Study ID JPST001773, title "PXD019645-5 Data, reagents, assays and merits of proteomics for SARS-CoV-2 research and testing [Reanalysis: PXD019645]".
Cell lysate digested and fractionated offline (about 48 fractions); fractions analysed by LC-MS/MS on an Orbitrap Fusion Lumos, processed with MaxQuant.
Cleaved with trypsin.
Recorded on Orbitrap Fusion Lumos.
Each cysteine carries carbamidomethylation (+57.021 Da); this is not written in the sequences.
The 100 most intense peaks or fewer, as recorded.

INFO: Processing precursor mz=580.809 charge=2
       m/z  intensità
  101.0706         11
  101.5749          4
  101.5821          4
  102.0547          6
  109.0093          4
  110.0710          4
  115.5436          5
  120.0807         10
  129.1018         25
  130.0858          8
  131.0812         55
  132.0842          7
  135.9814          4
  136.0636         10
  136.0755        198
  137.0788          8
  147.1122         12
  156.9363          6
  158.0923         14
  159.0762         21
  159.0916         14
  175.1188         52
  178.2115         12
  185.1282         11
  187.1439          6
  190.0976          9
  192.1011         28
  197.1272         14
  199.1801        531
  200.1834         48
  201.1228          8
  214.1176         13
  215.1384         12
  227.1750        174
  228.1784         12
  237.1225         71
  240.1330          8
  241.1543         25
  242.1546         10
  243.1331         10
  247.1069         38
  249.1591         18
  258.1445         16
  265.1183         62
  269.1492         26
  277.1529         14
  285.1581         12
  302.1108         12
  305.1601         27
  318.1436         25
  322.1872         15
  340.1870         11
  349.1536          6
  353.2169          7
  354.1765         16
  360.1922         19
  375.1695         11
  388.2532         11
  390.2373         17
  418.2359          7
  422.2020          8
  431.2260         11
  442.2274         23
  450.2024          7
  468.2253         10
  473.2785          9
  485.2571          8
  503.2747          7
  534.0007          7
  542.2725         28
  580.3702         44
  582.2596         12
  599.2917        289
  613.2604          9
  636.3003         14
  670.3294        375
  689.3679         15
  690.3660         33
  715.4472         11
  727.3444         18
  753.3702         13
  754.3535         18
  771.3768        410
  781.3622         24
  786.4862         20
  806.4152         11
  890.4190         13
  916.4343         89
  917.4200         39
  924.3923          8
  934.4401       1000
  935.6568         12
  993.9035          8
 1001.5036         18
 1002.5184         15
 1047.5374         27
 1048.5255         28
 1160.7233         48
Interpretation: LIYTAGGYFR [99%]
PTMs: none
Chemical formula: C56H81N13O14
Backbone bonds with an ion: 7 of 9
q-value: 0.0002
Order not fixed by the main ion series: G7-Y8
Fragment ions:
175.1188,y(1) +R
322.1872,y(2) +F
542.2725,y(4) +GY
599.2917,y(5) +G
670.3294,y(6) +A
771.3768,y(7) +T
934.4401,y(8) +Y
227.1750,b(2) +LI
390.2373,b(3) +Y
158.0923,y(1)-NH3
305.1601,y(2)-NH3
468.2253,y(3)-NH3
753.3702,y(7)-H2O
754.3535,y(7)-NH3
916.4343,y(8)-H2O
917.4200,y(8)-NH3
473.2785,b(4)-H2O
199.1801,a(2)
237.1225,internal YT-CO
247.1069,internal YT-H2O
249.1591,internal IY-CO
265.1183,internal YT
277.1529,internal IY
120.0807,imm(F)
136.0755,imm(Y)
137.0788,imm(Y) 13C
200.1834,a(2) 13C
228.1784,b(2) 13C